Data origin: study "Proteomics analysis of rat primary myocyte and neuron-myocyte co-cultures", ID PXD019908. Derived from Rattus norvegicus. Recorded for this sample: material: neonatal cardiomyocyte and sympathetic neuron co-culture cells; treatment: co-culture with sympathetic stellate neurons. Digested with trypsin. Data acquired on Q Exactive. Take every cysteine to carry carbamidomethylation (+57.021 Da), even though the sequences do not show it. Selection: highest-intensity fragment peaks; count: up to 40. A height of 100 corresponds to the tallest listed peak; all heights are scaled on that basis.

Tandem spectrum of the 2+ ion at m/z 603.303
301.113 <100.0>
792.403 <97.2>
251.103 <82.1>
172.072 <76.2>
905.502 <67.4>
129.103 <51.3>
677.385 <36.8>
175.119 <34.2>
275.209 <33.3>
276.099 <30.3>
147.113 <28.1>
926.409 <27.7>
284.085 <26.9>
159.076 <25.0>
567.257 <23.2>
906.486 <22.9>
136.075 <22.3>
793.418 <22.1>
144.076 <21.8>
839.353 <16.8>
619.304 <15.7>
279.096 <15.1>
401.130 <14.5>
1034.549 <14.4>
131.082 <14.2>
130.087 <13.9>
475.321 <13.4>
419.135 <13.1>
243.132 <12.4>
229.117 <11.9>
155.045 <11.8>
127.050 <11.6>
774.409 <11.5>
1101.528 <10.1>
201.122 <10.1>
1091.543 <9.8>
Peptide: NGEIDSDTVKK
Confidence: high, 99%
Modifications: none; Explained intensity: 62%; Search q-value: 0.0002; Protein: ATP-dependent 6-phosphofructokinase, platelet type (Pfkp, P47860); Taxon: Rattus norvegicus; Observed mass: 1204.591 Da; Order not shown by the fragments: S6-D7, T8-V9
Peak labels: y1-H2O = 129.103, y1-NH3 = 130.087, a2 = 144.076, y1 = 147.113, b2-NH3 = 155.045, b2 = 172.072, int(TV) = 201.122, int(ID) = 229.117, int(EI) = 243.132, y2 = 275.209, b3-NH3 = 284.085, b3 = 301.113, y4 = 475.321, y6 = 677.385, y7-H2O = 774.409, y7 = 792.403, y8 = 905.502, y9 = 1034.549, y10 = 1091.543